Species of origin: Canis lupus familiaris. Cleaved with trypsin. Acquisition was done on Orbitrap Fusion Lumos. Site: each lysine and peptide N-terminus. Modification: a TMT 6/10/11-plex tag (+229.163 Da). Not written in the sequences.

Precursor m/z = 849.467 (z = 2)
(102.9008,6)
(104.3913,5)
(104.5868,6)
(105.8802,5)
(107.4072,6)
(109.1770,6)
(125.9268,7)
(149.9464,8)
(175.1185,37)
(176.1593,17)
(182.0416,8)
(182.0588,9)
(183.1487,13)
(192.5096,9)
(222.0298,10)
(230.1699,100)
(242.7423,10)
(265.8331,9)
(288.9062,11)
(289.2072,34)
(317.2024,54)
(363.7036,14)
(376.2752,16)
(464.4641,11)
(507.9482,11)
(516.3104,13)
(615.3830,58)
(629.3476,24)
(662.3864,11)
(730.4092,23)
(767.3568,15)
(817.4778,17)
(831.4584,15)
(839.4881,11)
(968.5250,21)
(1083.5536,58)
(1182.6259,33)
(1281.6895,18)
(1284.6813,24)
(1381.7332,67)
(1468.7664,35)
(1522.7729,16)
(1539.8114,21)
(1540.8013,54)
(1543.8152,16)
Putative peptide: SPTGGPLEDVVIER - 0.99
PTMs: only the fixed ones
Chemical formula: C71[13C]4H125N18[15N]O25
Monoisotopic mass: 1696.9199 Da
Explained intensity: 59%
Cleavages seen: 9 of 13
Protein match: peptidylprolyl isomerase (FKBP10, A0A8C0YU11)
Residues: 35-48
Peptide ends: one end was not made by the enzyme
Explained peaks:
y1	175.1185
cleaved tag	230.1699
a1	289.2072
b1	317.2024
y4	516.3104
y5	615.3830
b5	629.3476
y6	730.4092
b7	839.4881
b8	968.5250
b9	1083.5536
b10	1182.6259
b11	1281.6895
y12	1284.6813
y13	1381.7332